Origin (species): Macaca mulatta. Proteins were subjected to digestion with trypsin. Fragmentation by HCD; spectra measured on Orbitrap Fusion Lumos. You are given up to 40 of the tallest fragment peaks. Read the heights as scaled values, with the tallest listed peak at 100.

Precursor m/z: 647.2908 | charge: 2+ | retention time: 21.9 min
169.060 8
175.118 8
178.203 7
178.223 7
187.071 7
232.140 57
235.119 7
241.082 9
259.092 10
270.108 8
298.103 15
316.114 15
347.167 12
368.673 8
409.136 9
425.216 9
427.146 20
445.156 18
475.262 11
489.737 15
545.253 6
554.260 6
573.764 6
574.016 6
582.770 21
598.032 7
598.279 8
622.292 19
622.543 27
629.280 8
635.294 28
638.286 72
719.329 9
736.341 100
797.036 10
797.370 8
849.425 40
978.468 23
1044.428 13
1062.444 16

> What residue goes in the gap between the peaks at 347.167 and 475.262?
The separation is 128.095, consistent with lysine (K) at residue mass 128.095.

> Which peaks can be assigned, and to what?
175.12 y1 +R, 232.14 y2 +G, 347.17 y3 +D, 475.26 y4 +K, 635.29 y5 +C[Carbamidomethyl], 736.34 y6 +T, 368.67 y6(2+), 849.43 y7 +I, 425.22 y7(2+), 978.47 y8 +E, 489.74 y8(2+), 554.26 y9(2+) +E, 582.77 y10(2+) +G, 187.07 b2 +EG, 316.11 b3 +E, 445.16 b4 +E, 1062.44 b9, 545.25 y9-H2O(2+), 573.76 y10-H2O(2+), 169.06 b2-H2O, 298.10 b3-H2O, 427.15 b4-H2O, 1044.43 b9-H2O, 638.29 p-H2O(2+), 241.08 int(EE-H2O), 259.09 int(EE)

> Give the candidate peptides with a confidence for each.
EGEEITC[Carbamidomethyl]KDGR - near certain